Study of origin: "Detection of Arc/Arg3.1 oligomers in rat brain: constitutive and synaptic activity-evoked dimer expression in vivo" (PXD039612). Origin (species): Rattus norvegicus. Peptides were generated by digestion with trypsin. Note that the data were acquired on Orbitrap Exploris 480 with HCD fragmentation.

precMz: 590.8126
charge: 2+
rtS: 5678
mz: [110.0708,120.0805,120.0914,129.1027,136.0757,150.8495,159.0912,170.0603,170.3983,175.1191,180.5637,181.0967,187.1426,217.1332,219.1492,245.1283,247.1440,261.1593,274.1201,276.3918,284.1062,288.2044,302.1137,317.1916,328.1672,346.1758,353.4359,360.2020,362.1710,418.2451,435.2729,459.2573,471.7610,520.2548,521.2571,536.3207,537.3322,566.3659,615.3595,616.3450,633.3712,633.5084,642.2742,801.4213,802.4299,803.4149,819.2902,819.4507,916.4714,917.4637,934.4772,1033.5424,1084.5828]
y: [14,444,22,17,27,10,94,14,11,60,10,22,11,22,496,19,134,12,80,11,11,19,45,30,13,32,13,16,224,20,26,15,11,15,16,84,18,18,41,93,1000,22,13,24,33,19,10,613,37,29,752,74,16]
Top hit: FVDWPTFLR (very strong)
Formula: C59H81N13O13; Calculated mass: 1179.6077 Da; Precursor error: +2.5 ppm; Bond coverage: 8 of 8; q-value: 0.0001; Taxon: Rattus norvegicus; Order not shown by the fragments: none
Ion assignments: 120.0805 [imm F]; 159.0912 [imm W]; 175.1191 [y1]; 219.1492 [a2]; 247.1440 [b2]; 261.1593 [internal-FL]; 274.1201 [internal-DW-CO]; 288.2044 [y2]; 302.1137 [internal-DW]; 317.1916 [y5++]; 328.1672 [internal-PTF-H2O]; 346.1758 [internal-PTF]; 362.1710 [b3]; 418.2451 [y3-NH3]; 435.2729 [y3]; 459.2573 [internal-PTFL]; 536.3207 [y4]; 615.3595 [y5-H2O]; 616.3450 [y5-NH3]; 633.3712 [y5]; 802.4299 [y6-NH3]; 819.4507 [y6]; 916.4714 [y7-H2O]; 934.4772 [y7]; 1033.5424 [y8]